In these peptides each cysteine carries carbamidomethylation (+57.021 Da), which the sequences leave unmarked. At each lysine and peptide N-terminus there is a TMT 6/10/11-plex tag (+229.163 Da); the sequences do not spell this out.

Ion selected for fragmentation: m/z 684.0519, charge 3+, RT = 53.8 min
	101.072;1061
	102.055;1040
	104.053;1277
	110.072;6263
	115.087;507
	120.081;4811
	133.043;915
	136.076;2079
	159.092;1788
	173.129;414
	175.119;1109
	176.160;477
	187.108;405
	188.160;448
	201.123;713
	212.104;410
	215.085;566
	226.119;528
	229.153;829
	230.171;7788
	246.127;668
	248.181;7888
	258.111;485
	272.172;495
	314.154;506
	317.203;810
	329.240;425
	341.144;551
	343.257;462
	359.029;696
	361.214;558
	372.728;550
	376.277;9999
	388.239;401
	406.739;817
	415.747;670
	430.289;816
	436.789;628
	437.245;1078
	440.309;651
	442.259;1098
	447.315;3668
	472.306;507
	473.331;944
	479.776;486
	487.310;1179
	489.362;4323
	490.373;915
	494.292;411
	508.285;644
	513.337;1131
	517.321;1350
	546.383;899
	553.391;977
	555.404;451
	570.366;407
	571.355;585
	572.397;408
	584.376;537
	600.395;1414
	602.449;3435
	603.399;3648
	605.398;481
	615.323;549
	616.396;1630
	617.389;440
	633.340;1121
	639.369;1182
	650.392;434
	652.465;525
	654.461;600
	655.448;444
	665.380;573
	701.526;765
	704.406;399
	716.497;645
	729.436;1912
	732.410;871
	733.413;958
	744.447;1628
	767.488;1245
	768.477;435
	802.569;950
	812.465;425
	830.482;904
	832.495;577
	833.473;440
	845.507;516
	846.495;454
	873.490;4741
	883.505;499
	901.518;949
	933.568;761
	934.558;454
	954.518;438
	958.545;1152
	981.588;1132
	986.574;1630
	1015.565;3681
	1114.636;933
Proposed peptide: SISVQELMGCLGVAK 99%
Mods: only the fixed ones
Elemental formula: C83[13C]8H158N20[15N]2O26S2
Mass error: -1.4 ppm
Matched intensity: 34%
Bonds covered: 12 of 14
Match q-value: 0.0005
Source protein: SPARC-related modular calcium-binding protein 2 (SMOC2, Q9H3U7)
Location: 403-417
Marked peaks:
376.28 → y1
447.32 → y2
546.38 → y3
603.40 → y4
716.50 → y5
317.20 → b1
430.29 → b2
517.32 → b3
616.40 → b4
744.45 → b5
873.49 → b6
986.57 → b7
101.07 → imm Q
102.06 → imm E
104.05 → imm M
133.04 → imm C(cam)
230.17 → whole tag

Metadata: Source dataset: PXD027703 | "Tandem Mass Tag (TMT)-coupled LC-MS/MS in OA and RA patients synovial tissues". This sample is of Homo sapiens origin. The protease here was trypsin. Fragmentation was carried out by HCD, with Q Exactive as the instrument.